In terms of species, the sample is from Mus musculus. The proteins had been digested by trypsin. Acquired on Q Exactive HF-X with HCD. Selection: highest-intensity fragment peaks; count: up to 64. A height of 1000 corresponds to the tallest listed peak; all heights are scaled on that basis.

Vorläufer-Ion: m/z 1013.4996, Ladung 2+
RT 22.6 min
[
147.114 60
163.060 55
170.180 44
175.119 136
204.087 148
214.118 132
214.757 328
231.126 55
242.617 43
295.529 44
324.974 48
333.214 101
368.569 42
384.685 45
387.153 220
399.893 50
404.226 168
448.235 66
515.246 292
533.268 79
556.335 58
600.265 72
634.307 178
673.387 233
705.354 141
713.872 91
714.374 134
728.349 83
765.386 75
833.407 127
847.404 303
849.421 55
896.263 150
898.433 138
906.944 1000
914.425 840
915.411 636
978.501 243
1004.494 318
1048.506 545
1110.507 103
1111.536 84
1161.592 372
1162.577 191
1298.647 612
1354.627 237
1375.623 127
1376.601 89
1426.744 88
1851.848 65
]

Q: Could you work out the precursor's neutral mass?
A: The calculation (m/z − 1.00728) × 2 returns 2024.985 Da.

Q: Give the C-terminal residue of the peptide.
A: R, that is, arginine.

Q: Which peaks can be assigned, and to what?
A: y16++ (906.94) | y11 (1298.65) | y9 (1048.51) | y10 (1161.59) | precursor-H2O++ (1004.49) | b8-H2O (847.40) | int(PSSDK) (515.25) | b9 (978.50) | int(PSSD) (387.15) | y5 (634.31) | y3 (404.23) | y6 (705.35) | y16-NH3++ (898.43) | y1 (175.12) | y12++ isotope (714.37) | b2 (214.12) | y7 (833.41) | y12++ (713.87) | y12 (1426.74) | b7 (728.35) | y4 (533.27) | b6 (600.27) | y15-H2O++ (849.42)

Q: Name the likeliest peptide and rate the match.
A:
1) VNPSSDKHLSQQATETQR, probability 99%